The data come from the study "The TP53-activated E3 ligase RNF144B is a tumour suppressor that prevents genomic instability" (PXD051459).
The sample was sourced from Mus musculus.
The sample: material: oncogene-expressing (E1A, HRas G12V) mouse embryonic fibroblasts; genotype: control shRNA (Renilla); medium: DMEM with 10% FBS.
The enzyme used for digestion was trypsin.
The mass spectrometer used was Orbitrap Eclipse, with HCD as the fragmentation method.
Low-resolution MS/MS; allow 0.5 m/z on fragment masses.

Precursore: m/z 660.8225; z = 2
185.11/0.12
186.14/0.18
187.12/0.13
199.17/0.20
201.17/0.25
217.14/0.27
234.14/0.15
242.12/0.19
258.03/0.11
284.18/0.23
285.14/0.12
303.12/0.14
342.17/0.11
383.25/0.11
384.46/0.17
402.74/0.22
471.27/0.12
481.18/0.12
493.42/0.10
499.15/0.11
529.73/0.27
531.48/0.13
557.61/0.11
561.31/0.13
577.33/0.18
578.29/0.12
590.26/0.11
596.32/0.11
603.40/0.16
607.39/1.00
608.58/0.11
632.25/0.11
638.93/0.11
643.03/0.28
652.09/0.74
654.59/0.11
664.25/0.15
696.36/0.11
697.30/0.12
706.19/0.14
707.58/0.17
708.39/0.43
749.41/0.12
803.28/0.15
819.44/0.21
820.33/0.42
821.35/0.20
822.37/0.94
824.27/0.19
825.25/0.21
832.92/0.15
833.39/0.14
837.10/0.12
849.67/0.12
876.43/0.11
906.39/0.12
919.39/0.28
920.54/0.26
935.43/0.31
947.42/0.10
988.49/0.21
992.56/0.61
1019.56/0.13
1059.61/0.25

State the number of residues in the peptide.
13 residues.

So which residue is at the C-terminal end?
Arginine, R.

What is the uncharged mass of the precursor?
A neutral mass of 1319.630 Da follows from (m/z − 1.00728) × 2.

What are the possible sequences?
* GPSSGLNTPGMFR (99%)

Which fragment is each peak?
* 607.39 = y5
* 708.39 = y6
* 822.37 = y7
* 935.43 = y8
* 992.56 = y9
* 242.12 = b3
* 590.26 = y5-NH3
* 481.18 = b6-H2O
* 596.32 = b7-NH3
* 696.36 = b8-H2O
* 697.30 = b8-NH3
* 652.09 = precursor-H2O 2+
* 608.58 = y5 isotope

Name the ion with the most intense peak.
It is y5 at m/z 607.39: the last 5 residues (PGMFR), charge 1+.

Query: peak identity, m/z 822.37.
That peak, m/z 822.37, is y7: the last 7 residues (NTPGMFR), charge 1+.

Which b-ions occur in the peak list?
b3.